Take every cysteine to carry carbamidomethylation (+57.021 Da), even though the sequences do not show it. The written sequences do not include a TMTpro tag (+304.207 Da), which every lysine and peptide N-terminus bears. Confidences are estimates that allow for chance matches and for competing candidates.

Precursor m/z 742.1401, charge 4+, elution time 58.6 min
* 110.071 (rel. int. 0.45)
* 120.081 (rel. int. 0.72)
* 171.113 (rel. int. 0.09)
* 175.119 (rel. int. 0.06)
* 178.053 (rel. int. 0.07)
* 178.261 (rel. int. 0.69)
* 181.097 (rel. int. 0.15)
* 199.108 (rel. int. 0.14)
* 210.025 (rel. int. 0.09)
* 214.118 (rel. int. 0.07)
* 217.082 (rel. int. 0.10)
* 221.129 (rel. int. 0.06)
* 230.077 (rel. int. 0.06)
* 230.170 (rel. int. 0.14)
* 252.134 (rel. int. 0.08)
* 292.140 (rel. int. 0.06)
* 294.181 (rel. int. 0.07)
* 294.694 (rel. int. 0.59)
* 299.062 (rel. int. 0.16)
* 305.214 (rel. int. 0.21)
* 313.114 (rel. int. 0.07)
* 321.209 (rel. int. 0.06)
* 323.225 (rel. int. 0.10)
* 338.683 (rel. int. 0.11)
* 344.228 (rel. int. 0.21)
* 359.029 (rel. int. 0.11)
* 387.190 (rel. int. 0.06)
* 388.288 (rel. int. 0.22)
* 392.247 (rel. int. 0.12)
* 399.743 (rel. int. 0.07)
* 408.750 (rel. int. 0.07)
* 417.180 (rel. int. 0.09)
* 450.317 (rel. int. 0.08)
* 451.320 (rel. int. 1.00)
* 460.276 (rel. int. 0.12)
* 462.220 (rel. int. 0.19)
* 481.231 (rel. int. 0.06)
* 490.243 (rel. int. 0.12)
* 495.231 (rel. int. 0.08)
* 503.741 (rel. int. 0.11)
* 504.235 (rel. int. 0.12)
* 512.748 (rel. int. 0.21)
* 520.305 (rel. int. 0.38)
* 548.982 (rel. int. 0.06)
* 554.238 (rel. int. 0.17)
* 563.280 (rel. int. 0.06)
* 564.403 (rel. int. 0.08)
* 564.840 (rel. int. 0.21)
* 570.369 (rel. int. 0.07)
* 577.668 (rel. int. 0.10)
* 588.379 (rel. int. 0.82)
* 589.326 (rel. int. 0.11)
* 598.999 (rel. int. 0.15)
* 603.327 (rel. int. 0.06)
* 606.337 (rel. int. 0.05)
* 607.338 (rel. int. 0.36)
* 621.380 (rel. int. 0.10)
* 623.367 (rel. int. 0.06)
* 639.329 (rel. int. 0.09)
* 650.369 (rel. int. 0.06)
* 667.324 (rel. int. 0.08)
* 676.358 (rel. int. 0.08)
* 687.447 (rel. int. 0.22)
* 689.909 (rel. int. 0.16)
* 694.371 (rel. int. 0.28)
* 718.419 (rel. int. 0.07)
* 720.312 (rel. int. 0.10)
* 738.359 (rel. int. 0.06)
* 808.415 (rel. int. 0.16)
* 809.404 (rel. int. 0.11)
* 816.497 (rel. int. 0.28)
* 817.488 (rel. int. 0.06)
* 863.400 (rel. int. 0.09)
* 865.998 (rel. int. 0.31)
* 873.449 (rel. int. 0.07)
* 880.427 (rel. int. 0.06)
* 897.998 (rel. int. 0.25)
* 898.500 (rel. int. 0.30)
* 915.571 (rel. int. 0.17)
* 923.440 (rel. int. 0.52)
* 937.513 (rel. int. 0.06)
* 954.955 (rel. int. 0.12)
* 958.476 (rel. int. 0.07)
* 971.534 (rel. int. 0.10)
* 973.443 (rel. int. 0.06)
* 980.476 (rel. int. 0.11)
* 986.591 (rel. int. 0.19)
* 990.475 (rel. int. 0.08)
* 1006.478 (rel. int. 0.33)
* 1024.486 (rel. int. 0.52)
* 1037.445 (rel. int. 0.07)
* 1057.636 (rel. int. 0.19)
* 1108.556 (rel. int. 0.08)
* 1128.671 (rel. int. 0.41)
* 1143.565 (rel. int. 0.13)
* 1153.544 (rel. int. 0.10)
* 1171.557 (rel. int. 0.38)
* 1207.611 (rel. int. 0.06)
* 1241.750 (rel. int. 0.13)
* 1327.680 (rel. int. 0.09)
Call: SQSSNDTFPTAM(ox)HIAAAVEVHK, 99%
Modifications: oxidation on M12 | Theoretical neutral mass: 2964.5261 Da | Mass error: +1.8 ppm | Backbone bonds with an ion: 17 of 21 | Taxon: Mus musculus | Order not shown by the fragments: P9-M12, A17-V18
Interpreted peaks:
110.071	immonium H
120.081	immonium F
171.113	AV internal
181.097	PT-H2O internal
199.108	PT internal
214.118	AAA internal
217.082	DT internal
230.077	ND internal
294.694	y2²⁺
305.214	cleaved tag
344.228	y3²⁺
392.247	b1
399.743	y4-H2O²⁺
408.750	y4²⁺
417.180	PTAM(ox) internal
451.320	y1
460.276	y10³⁺
520.305	b2
554.238	PTAM(ox)H internal
564.840	y8²⁺
570.369	y2-H2O
588.379	y2
589.326	b3-H2O
598.999	y14³⁺
607.338	b3
621.380	y9²⁺
667.324	PTAM(ox)HI internal
676.358	b4-H2O
687.447	y3
689.909	y10²⁺
694.371	b4
808.415	b5
816.497	y4
865.998	y14-CH4SO²⁺
897.998	y14²⁺
898.500	y14²⁺ isotope
923.440	b6
954.955	b15²⁺
971.534	y15²⁺
986.591	y6
990.475	b16²⁺
1006.478	b7-H2O
1024.486	b7
1057.636	y7
1128.671	y8
1143.565	a8
1153.544	b8-H2O
1171.557	b8
1241.750	y9

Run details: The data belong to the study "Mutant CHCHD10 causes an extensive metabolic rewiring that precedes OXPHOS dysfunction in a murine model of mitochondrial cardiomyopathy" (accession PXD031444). Organism: Mus musculus. The sample: material: heart. Protease used: trypsin. Recorded with HCD fragmentation (instrument: Orbitrap Fusion Lumos).